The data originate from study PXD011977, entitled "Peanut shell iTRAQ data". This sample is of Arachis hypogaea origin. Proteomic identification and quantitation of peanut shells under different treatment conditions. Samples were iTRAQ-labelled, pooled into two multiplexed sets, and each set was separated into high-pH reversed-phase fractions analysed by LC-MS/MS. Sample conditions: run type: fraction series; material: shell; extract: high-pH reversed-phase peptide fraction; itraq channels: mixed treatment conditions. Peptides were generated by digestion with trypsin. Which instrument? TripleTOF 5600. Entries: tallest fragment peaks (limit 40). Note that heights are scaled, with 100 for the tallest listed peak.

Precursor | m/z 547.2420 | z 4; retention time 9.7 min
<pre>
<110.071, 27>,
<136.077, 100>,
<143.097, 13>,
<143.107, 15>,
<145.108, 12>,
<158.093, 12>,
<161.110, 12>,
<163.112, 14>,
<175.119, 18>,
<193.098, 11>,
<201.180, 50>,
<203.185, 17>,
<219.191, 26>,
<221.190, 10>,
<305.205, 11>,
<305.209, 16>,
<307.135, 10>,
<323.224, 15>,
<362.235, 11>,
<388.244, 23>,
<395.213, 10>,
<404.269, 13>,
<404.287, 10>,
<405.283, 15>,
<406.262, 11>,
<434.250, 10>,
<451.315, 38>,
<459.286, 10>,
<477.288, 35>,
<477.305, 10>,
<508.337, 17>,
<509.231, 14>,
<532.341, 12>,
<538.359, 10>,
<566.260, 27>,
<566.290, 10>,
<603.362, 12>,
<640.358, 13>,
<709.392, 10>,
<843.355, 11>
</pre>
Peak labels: 136.077 = imm Y | 158.093 = y1-17 | 175.119 = y1 | 406.262 = b1 | 459.286 = b2-18 | 477.305 = b2 | 509.231 = y11^2+ | 566.260 = y6 | 640.358 = b3 | 709.392 = b4-18
Candidate: [iTRAQ8plex]-TAYSTDEPSSGGYGGGYGR (prob. 0.90)
PTMs: an iTRAQ 8-plex tag on the N-terminus
Elemental formula: C86[13C]7H136N25[15N]O35
Error: -21.8 ppm
Explained intensity: 31%
Cleavages seen: 6 of 18
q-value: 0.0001